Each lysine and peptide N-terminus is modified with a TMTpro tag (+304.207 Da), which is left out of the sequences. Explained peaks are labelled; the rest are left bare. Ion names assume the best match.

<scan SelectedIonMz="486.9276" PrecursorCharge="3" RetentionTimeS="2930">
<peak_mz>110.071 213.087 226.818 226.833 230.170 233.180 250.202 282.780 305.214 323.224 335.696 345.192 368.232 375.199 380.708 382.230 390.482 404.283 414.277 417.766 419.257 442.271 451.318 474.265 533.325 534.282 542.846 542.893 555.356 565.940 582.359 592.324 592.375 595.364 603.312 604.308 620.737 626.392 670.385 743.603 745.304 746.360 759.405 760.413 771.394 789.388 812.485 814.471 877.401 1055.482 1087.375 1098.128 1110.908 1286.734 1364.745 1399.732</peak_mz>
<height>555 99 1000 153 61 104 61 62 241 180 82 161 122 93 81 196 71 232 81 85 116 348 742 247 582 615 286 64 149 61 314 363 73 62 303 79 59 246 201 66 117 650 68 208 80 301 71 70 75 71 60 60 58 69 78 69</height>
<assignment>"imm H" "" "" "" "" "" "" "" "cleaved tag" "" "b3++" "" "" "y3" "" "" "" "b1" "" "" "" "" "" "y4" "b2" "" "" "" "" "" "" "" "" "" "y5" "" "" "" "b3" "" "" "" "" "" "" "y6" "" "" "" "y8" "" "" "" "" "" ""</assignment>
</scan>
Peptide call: VEHWEVAER
Reliability: confident
Alternatives: -
Modifications: only the fixed ones
Formula: C59[13C]7H100N16[15N]2O19
Calculated mass: 1457.7588 Da
Precursor error: +1.5 ppm
Bonds covered: 6 of 8
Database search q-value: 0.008
Stretches of unproven order: A7-R9

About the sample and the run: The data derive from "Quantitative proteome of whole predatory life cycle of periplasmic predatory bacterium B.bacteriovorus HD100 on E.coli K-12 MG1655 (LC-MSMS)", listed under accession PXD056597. The origin of the sample is Bdellovibrio bacteriovorus HD100. Conditions of this sample: strain: HD100 and K-12 MG1655; material: cell pellet; genotype: wild type; medium: Ca/HEPES buffer. The protein sample was treated with trypsin for digestion. Instrument | Orbitrap Fusion Lumos.